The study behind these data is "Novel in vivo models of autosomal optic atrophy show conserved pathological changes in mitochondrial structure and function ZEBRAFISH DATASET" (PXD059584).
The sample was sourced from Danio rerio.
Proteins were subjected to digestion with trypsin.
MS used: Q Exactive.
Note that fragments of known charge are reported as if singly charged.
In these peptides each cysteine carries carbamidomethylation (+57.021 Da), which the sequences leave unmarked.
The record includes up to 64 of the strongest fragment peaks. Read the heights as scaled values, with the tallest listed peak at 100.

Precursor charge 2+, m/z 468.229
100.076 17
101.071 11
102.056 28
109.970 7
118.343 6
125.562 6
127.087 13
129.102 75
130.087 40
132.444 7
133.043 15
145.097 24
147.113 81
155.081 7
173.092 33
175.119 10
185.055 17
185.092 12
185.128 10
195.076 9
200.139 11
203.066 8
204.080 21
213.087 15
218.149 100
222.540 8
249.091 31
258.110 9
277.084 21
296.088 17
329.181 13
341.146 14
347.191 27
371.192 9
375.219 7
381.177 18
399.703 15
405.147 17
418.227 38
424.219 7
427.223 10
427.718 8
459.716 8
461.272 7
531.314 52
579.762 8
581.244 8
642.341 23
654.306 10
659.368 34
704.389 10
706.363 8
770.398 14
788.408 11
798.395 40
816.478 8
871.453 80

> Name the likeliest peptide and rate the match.
M(ox)EQLAEAK, probability 0.99

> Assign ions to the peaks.
mz,ion
101.071,imm Q
102.056,imm E
129.102,y1-H2O
130.087,y1-NH3
147.113,y1
185.128,int(LA)
200.139,y2-H2O
213.087,b2-CH4SO
218.149,y2
249.091,a2
258.110,int(EQ)
277.084,b2
329.181,y3-H2O
341.146,b3-CH4SO
347.191,y3
371.192,int(EQL)
405.147,b3
418.227,y4
459.716,precursor-NH3++
531.314,y5
642.341,y6-NH3
654.306,b6-CH4SO
659.368,y6
770.398,y7-H2O
788.408,y7